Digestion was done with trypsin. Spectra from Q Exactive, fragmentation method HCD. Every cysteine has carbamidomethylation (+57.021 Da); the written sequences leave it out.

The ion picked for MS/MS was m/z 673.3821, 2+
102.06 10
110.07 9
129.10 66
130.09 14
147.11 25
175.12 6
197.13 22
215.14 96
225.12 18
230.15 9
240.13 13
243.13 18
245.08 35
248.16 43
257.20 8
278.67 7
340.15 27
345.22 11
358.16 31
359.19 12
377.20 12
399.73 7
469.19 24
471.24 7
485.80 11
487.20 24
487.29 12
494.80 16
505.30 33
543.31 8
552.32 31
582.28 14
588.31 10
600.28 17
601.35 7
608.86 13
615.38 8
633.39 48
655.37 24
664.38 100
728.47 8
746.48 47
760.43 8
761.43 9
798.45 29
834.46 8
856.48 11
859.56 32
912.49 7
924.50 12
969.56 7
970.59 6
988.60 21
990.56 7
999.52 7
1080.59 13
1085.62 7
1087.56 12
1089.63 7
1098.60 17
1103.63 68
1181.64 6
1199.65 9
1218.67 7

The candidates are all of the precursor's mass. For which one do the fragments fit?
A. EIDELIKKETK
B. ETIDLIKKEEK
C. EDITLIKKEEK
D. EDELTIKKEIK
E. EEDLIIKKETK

EIDELIKKETK, listed as A.

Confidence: 99%
Fragment ions:
102.06: a1
129.10: y1-H2O
130.09: y1-NH3
147.11: y1
215.14: a2
225.12: b2-H2O
230.15: y2-H2O
243.13: b2
245.08: internal-DE
248.16: y2
257.20: internal-KK
340.15: b3-H2O
358.16: b3
359.19: y3-H2O
377.20: y3
469.19: b4-H2O
471.24: internal-IDEL
485.80: y8-H2O 2+
487.20: b4
487.29: y4-H2O
494.80: y8 2+
505.30: y4
543.31: y9-H2O 2+
552.32: y9 2+
582.28: b5-H2O
600.28: b5
608.86: y10 2+
615.38: y5-H2O
633.39: y5
664.38: prec-H2O 2+
728.47: y6-H2O
746.48: y6
859.56: y7
969.56: b8
970.59: y8-H2O
988.60: y8
1080.59: b9-H2O
1085.62: y9-H2O
1098.60: b9
1103.63: y9
1181.64: b10-H2O
1199.65: b10